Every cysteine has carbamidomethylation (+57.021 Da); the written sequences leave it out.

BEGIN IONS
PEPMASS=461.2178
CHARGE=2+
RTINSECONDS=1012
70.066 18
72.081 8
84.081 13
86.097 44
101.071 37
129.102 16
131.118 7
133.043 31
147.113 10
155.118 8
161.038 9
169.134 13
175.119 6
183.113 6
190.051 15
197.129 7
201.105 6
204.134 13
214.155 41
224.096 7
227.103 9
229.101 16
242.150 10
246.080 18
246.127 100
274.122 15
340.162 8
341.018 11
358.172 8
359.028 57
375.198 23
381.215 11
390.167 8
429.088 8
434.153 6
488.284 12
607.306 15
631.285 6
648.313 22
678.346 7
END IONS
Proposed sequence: CLCLGNGK
Confidence: almost certain, 99%
Mods: only the fixed ones; Monoisotopic mass: 920.4208 Da; Precursor error: +0.3 ppm; Protein: Fibronectin (Fn1, P11276); Protein's organism: Mus musculus; Precursor neutral mass: 920.421 Da; Termini: one end was not made by the enzyme; Residues the ladder does not order: C1-L2, G5-N6
Labelled peaks: [(84.081, "imm K-NH3"), (86.097, "imm L/I"), (129.102, "y1-H2O"), (133.043, "a1"), (147.113, "y1"), (204.134, "y2"), (246.127, "a2"), (274.122, "b2"), (358.172, "y4-NH3"), (375.198, "y4"), (434.153, "b3"), (488.284, "y5"), (631.285, "y6-NH3"), (648.313, "y6")]

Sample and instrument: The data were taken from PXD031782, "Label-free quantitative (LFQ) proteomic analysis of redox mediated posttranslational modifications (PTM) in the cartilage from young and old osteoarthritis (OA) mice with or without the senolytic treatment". organism=Mus musculus. Sample conditions: strain: C57BL/6; material: knee joint cartilage; health: osteoarthritis (anterior cruciate ligament transection). Enzyme: trypsin. Run on Q Exactive HF.